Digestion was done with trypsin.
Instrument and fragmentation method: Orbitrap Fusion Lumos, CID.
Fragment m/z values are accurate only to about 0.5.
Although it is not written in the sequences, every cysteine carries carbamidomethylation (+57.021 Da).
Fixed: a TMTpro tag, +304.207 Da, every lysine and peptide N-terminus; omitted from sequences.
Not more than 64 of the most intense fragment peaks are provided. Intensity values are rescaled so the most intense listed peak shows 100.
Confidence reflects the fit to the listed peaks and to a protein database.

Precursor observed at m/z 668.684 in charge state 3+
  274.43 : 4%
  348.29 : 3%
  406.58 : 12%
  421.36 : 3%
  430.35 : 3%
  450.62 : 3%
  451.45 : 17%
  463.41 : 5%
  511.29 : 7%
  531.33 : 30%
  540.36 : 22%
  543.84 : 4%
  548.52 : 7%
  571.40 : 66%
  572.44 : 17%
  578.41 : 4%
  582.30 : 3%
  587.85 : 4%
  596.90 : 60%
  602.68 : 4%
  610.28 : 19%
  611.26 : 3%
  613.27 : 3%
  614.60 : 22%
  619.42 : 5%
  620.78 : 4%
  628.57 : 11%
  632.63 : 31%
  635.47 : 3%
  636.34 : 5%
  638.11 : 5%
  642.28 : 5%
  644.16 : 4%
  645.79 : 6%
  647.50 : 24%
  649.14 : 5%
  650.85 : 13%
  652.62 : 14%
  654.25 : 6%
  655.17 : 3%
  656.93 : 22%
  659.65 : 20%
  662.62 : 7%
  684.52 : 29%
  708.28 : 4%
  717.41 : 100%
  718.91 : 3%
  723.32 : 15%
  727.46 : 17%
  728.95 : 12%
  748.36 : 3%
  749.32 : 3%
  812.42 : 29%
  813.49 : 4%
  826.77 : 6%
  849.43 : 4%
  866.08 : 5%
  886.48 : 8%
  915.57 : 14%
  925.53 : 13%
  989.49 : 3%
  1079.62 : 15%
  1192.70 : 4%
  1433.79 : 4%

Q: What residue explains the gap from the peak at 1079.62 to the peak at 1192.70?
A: The two peaks differ by 113.08; this matches leucine or isoleucine (L/I), residue mass 113.08.

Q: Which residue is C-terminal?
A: R (arginine).

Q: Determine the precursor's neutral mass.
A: Computed: 2003.030 Da. Method: (m/z − 1.00728) × 3.

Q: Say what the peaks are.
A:
274.43 y2
406.58 b1 or y7^2+
463.41 y8^2+
531.33 b7-H2O^2+
540.36 b7^2+
571.40 y5
572.44 y5 13C
578.41 y10^2+
587.85 b8-H2O^2+
596.90 b8^2+
632.63 b3
684.52 y6
717.41 b10^2+
812.42 y7
813.49 y7 13C
849.43 b5
866.08 b13^2+
915.57 b14^2+
925.53 y8
1079.62 b7
1192.70 b8
1433.79 b10

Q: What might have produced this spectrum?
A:
* TPEGCTEIQLPAEVR: near certain

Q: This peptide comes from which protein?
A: E3 ubiquitin-protein ligase E3D (UBE3D, Q7Z6J8), residues 48 to 62.